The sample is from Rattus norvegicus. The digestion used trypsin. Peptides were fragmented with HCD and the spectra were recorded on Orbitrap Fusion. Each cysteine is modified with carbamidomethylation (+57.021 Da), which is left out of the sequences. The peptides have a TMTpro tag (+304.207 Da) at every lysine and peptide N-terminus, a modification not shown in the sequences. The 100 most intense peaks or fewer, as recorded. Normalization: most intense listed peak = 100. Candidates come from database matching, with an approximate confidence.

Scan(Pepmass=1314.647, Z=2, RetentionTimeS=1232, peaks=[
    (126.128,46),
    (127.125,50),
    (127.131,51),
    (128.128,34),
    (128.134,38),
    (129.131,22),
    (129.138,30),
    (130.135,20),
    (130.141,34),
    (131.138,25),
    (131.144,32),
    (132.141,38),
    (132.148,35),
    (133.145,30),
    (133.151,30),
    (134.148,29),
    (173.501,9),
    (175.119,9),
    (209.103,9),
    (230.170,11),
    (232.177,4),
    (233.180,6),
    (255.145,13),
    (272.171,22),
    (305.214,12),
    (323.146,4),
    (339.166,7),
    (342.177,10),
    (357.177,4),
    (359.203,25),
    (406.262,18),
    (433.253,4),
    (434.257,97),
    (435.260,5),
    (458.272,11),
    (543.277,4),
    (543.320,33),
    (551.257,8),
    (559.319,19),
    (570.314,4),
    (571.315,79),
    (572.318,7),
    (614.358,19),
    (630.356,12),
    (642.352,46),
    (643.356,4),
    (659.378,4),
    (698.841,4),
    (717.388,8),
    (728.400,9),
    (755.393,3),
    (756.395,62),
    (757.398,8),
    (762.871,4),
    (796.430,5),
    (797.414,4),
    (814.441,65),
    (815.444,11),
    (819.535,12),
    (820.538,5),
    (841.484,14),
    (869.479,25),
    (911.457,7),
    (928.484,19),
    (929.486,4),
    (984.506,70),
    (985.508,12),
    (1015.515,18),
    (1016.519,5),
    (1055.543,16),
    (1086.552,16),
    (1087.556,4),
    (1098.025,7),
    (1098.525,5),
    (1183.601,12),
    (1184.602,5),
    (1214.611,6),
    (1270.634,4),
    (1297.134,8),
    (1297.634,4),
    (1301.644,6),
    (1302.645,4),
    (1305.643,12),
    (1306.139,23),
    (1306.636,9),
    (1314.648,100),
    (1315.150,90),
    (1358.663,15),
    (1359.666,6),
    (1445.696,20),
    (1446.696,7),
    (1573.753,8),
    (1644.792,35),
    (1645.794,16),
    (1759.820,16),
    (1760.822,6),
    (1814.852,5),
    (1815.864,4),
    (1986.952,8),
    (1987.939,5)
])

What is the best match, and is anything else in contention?
1) EHANIDAQSGSQASNPSATVSPR (99%)

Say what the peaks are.
175.119 -> y1, 272.171 -> y2, 359.203 -> y3, 458.272 -> y4, 559.319 -> y5, 630.356 -> y6, 717.388 -> y7, 814.441 -> y8, 928.484 -> y9, 1015.515 -> y10, 1086.552 -> y11, 1214.611 -> y12, 1301.644 -> y13, 1358.663 -> y14, 1445.696 -> y15, 1573.753 -> y16, 1644.792 -> y17, 1759.820 -> y18, 1986.952 -> y20, 1098.025 -> y22++, 434.257 -> b1, 571.315 -> b2, 642.352 -> b3, 756.395 -> b4, 869.479 -> b5, 984.506 -> b6, 1055.543 -> b7, 1183.601 -> b8, 1270.634 -> b9, 1814.852 -> b15, 255.145 -> y2-NH3, 342.177 -> y3-NH3, 796.430 -> y8-H2O, 797.414 -> y8-NH3, 911.457 -> y9-NH3, 698.841 -> b11-H2O++, 762.871 -> b12-H2O++, 406.262 -> a1, 543.320 -> a2, 614.358 -> a3, 728.400 -> a4, 841.484 -> a5, 1305.643 -> prec-H2O++, 1306.139 -> prec-NH3++, 1314.648 -> prec++, 209.103 -> internal HA, 323.146 -> internal HAN, 357.177 -> internal PSAT, 543.277 -> internal PSATVS, 305.214 -> whole tag, 126.128 -> reporter ion, 127.125 -> reporter ion, 127.131 -> reporter ion, 128.128 -> reporter ion, 128.134 -> reporter ion, 129.131 -> reporter ion, 129.138 -> reporter ion, 130.135 -> reporter ion, 130.141 -> reporter ion, 131.138 -> reporter ion, 131.144 -> reporter ion, 132.141 -> reporter ion, 132.148 -> reporter ion, 133.145 -> reporter ion, 133.151 -> reporter ion, 134.148 -> reporter ion, 435.260 -> b1 isotope, 572.318 -> b2 isotope, 643.356 -> b3 isotope, 757.398 -> b4 isotope, 815.444 -> y8 isotope, 929.486 -> y9 isotope, 985.508 -> b6 isotope, 1016.519 -> y10 isotope, 1087.556 -> y11 isotope, 1098.525 -> y22++ isotope, 1184.602 -> b8 isotope, 1302.645 -> y13 isotope, 1306.636 -> prec-NH3++ isotope, 1315.150 -> prec++ isotope, 1359.666 -> y14 isotope, 1446.696 -> y15 isotope, 1645.794 -> y17 isotope, 1760.822 -> y18 isotope, 1815.864 -> b15 isotope, 1987.939 -> y20 isotope

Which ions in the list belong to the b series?
b1, b2, b3, b4, b5, b6, b7, b8, b9 and b15.

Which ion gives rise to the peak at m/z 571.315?
m/z: 571.315 | Ion: b2 | Description: the first 2 residues (EH), charge 1+